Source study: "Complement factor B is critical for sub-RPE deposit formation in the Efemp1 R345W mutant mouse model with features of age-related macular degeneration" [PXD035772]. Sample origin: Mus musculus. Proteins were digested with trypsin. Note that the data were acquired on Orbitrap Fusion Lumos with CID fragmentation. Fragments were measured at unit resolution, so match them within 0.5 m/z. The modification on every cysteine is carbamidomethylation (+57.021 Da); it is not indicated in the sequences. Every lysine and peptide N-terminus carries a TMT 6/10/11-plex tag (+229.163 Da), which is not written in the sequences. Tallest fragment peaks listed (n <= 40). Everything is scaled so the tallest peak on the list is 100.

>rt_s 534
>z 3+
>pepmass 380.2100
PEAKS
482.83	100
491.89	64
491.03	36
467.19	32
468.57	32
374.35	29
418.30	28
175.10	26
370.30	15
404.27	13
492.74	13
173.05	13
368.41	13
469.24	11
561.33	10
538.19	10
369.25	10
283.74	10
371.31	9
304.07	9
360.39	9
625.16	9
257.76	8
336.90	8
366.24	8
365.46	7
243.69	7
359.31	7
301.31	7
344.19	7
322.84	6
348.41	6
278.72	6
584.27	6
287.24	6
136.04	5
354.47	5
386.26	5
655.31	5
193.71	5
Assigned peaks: {"136.04": "imm(Y)", "175.10": "y1", "193.71": "b1++", "257.76": "b2++", "301.31": "b3++", "304.07": "y2", "374.35": "precursor-H2O+++", "386.26": "b1", "418.30": "b5++", "467.19": "y3", "482.83": "b6++", "538.19": "y4", "584.27": "b3-NH3", "625.16": "y5", "655.31": "b4-NH3"}
Proposed sequence: RQSAYER
Certainty: 0.98
Molecular formula: C45[13C]4H80N15[15N]O15; Matched intensity: 46%; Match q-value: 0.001; Order not shown by the fragments: none